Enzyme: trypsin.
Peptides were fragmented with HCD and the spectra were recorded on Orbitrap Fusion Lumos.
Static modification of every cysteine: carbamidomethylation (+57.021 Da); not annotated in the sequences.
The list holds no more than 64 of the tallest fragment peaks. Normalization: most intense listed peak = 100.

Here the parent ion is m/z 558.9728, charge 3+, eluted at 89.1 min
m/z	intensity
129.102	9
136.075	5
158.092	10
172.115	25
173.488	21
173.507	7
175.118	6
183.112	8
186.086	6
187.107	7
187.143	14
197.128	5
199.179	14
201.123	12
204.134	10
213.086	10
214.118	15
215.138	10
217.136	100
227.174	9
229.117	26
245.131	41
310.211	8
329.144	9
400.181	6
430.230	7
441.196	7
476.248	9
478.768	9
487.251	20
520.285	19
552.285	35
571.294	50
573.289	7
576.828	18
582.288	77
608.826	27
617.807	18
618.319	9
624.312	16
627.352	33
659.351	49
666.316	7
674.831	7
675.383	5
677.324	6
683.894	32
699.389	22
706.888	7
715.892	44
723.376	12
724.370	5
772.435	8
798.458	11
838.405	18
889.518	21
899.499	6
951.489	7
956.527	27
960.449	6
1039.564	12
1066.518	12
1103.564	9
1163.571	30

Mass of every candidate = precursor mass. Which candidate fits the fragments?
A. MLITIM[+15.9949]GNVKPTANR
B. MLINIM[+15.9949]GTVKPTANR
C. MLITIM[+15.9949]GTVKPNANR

C. How many b and y ions match? 11 for A, 5 for B and 14 for C.

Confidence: confident
Annotated peaks: y1-NH3 = 158.092, y1 = 175.118, internal TV-H2O = 183.112, internal NA = 186.086, internal IT-CO = 187.143, internal IT-H2O = 197.128, internal LI-CO = 199.179, internal TV = 201.123, internal IT = 215.138, a2 = 217.136, internal LI = 227.174, b2 = 245.131, y9²⁺ = 478.768, y10-CH4SO²⁺ = 520.285, y10²⁺ = 552.285, y5 = 571.294, y11-CH4SO²⁺ = 576.828, y11²⁺ = 608.826, y12-CH4SO²⁺ = 627.352, y12²⁺ = 659.351, y13-CH4SO²⁺ = 683.894, y6 = 699.389, y13-H2O²⁺ = 706.888, y13²⁺ = 715.892, y14²⁺ = 772.435, y7 = 798.458, y8 = 899.499, y9 = 956.527, y10-CH4SO = 1039.564, y10 = 1103.564
Likely co-fragmented peptide: LDVNAPDIDVHGPEGK (3+, m/z 559.28): y2 = 204.134, b2 = 229.117, y4 = 430.230, y5 = 487.251, y6 = 624.312, y7 = 723.376, y8 = 838.405, y9 = 951.489, y10 = 1066.518, y11 = 1163.571